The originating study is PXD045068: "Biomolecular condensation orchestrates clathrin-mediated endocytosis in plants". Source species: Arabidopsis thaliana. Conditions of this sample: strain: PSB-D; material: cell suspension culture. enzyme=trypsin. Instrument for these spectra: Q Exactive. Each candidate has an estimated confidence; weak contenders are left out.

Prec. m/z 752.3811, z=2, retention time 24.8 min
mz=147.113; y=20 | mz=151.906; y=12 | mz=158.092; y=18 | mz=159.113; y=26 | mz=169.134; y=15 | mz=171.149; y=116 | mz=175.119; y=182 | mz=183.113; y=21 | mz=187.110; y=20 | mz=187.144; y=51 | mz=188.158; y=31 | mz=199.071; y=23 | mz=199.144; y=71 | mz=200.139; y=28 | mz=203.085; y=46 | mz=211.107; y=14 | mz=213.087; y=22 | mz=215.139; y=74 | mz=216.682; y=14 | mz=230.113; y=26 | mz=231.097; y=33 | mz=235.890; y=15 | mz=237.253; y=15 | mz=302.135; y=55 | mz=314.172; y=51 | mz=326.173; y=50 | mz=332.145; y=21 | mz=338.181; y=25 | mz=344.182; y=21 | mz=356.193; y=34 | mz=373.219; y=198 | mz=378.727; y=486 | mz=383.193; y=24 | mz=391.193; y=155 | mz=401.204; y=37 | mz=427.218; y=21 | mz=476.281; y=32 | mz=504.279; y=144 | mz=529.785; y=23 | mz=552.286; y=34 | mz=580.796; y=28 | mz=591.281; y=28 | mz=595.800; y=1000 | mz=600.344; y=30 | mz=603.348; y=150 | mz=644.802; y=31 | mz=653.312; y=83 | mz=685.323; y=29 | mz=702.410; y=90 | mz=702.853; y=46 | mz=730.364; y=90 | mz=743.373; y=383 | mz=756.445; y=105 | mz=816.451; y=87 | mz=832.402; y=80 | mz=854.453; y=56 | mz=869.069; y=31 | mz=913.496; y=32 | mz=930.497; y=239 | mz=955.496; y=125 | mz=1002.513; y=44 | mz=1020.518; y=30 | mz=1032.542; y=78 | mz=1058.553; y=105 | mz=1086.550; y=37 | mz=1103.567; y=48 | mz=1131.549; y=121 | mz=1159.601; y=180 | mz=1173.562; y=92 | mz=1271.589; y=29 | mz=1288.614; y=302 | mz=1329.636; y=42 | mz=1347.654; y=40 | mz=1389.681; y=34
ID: VVDSMTDNLRPTR
Conf.: very high
Mods: none
Calculated monoisotopic mass: 1502.7511 Da
Precursor error: -2.3 ppm
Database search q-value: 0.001
Measured neutral mass: 1502.748 Da
Fragment annotation:
y1: 175.119
y3: 373.219
y6: 756.445
y6²⁺: 378.727
y9: 1103.567
y9²⁺: 552.286
y10²⁺: 595.800
y11²⁺: 653.312
y12²⁺: 702.853
b2: 199.144
b3: 314.172
b4: 401.204
b10: 1131.549
b12: 1329.636
y1-NH3: 158.092
y3-NH3: 356.193
y7-NH3: 854.453
y8-NH3: 955.496
y9-NH3: 1086.550
y10-NH3: 1173.562
y11-NH3: 1288.614
y11-NH3²⁺: 644.802
b4-H2O: 383.193
a2: 171.149
p-H2O²⁺: 743.373
internal VDS: 302.135